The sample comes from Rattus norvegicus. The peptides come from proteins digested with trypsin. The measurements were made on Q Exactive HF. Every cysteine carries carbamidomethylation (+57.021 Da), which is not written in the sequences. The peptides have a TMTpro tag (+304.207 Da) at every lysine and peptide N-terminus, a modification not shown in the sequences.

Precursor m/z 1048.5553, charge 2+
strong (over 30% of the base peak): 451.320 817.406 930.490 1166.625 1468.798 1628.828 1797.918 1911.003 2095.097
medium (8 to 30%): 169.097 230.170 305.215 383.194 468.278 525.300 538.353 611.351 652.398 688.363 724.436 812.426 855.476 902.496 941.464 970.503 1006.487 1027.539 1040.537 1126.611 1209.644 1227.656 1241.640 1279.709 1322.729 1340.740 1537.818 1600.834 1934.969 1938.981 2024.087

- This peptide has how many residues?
  It contains 12 residues.

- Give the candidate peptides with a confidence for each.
  YGYEIPVDMLCK
Assignment confidence: firm

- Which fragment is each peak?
  m/z 451.32: y_1
m/z 611.35: y_2
m/z 724.44: y_3
m/z 855.48: y_4
m/z 970.50: y_5
m/z 1166.63: y_7
m/z 1279.71: y_8
m/z 1628.83: y_11
m/z 468.28: b_1
m/z 525.30: b_2
m/z 688.36: b_3
m/z 817.41: b_4
m/z 930.49: b_5
m/z 1027.54: b_6
m/z 1126.61: b_7
m/z 1241.64: b_8
m/z 902.50: a_5
m/z 305.22: tag ion